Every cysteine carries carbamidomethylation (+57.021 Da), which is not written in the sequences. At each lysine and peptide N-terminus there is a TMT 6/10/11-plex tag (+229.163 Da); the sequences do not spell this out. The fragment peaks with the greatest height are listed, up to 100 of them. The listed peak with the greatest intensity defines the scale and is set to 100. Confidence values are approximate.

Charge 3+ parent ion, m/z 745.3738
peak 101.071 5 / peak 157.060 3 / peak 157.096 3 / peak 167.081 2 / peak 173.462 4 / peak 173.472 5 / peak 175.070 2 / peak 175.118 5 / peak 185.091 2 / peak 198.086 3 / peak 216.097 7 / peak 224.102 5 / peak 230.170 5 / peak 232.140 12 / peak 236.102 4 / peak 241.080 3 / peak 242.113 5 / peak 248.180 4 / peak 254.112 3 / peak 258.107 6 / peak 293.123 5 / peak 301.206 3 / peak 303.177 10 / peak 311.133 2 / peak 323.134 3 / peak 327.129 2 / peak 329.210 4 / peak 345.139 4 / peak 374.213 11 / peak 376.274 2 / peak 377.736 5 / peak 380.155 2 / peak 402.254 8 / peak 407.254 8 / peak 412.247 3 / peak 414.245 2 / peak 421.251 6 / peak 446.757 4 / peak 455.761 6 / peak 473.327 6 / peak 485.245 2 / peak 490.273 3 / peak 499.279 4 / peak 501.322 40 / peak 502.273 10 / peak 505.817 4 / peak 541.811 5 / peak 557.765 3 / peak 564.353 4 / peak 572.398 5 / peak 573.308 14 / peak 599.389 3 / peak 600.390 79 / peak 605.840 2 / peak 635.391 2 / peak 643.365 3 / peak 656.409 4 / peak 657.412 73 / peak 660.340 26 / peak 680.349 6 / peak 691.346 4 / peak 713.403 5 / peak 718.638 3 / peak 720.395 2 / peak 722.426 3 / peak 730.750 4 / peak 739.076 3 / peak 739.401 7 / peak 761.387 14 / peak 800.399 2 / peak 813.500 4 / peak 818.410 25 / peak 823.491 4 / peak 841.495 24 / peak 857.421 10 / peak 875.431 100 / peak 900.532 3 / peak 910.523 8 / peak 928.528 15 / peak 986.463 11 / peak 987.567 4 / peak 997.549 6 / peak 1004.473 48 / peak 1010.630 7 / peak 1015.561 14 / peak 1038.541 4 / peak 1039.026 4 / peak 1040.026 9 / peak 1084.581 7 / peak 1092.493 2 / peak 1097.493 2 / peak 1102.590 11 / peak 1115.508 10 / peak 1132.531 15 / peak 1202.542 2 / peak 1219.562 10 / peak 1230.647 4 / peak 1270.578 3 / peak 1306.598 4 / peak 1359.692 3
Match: ATVVGPSSSSQEGGTSAQAAGR (confidence 99%)
Elemental formula: C87[13C]4H153N28[15N]O36
Theoretical neutral mass: 2233.1138 Da
Precursor error: -6.3 ppm
Backbone bonds with an ion: 20 of 21
Protein match: Putative nuclear fusion protein (CTHT_0053160, G0SDV8)
Order not shown by the fragments: P6-S7
Fragment matches: 101.071: imm(Q), 157.060: int SS-H2O, 157.096: int VG, 167.081: int PS-H2O, 175.070: int SS, 175.118: y1, 185.091: int PS, 198.086: int SQ-H2O, 216.097: int SQ, 224.102: int GPS-H2O, 230.170: intact tag, 232.140: y2, 242.113: int GPS, 258.107: int QE, 301.206: b1, 303.177: y3, 327.129: int SQE-H2O, 345.139: int SQE, 374.213: y4, 402.254: b2, 473.327: a3, 485.245: y5-NH3, 501.322: b3, 502.273: y5, 557.765: y12-H2O²⁺, 572.398: a4, 573.308: y6, 600.390: b4, 657.412: b5, 660.340: y7, 761.387: y8, 800.399: y9-H2O, 813.500: a7, 818.410: y9, 823.491: b7-H2O, 841.495: b7, 857.421: y10-H2O, 875.431: y10, 900.532: a8, 910.523: b8-H2O, 928.528: b8, 986.463: y11-H2O, 987.567: a9, 997.549: b9-H2O, 1004.473: y11, 1015.561: b9, 1084.581: b10-H2O, 1102.590: b10, 1115.508: y12-NH3, 1132.531: y12, 1202.542: y13-NH3, 1219.562: y13, 1230.647: b11, 1306.598: y14, 1359.692: b12
Another precursor seems to contribute: SASSEAGEGSMPAAKPAAR (3+, m/z 745.06): 414.245: y4, 691.346: b5, 1010.630: y8, 1092.493: b10

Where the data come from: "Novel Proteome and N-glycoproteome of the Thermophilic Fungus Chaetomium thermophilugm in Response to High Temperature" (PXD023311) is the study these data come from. Biological source: Thermochaetoides thermophila. The sample: strain: CGMCC 3.17990; material: mycelium; medium: CCM medium; time: 3 days growth; temperature: 30, 50 and 55 °C mixed in one TMT set; fraction: 16. The digest was prepared with trypsin. The mass spectrometer used was Q Exactive Plus, with HCD as the fragmentation method.